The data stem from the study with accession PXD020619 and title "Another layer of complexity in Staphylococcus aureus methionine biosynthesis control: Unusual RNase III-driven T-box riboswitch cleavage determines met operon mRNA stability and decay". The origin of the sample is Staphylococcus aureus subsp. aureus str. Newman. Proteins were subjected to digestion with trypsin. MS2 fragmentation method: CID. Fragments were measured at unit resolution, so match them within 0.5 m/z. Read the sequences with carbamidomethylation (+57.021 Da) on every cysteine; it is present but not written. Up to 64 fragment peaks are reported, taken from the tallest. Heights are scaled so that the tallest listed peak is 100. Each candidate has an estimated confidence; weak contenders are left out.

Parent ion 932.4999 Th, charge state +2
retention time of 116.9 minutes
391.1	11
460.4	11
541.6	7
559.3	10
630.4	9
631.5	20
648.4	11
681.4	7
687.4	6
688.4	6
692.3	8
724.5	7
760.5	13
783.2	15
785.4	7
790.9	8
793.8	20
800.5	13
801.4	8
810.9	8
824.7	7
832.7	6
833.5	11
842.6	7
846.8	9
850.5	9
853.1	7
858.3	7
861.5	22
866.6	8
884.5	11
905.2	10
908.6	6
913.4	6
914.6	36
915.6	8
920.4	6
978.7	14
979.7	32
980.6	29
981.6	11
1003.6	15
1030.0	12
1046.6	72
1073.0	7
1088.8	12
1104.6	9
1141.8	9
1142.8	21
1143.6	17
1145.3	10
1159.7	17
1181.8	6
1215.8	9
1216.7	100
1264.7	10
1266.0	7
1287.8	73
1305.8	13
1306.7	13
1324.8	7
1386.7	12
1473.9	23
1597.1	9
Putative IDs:
- NYLSVAGLNATESYLLK(+8.01): 0.99
Mods: a heavy SILAC label on K17; Error: -0.9 ppm; Bond coverage: 9 of 16; Order not shown by the fragments: N1-L3, N9-A10, S13-K17
What each peak is: b(3) 391.1; b(4)-H2O 460.4; b(5)-H2O 559.3; b(6)-H2O 630.4; y(5) 631.5; b(6) 648.4; b(7)-H2O 687.4; b(7)-NH3 688.4; y(6) 760.5; b(8)-H2O 800.5; y(7) 861.5; y(16)-H2O++ 866.6; b(9)-H2O 914.6; b(10) 1003.6; y(9) 1046.6; b(11) 1104.6; y(10)-NH3 1142.8; y(10)-NH3 isotope 1143.6; y(10) 1159.7; y(11) 1216.7; y(12) 1287.8; y(13) 1386.7; y(14) 1473.9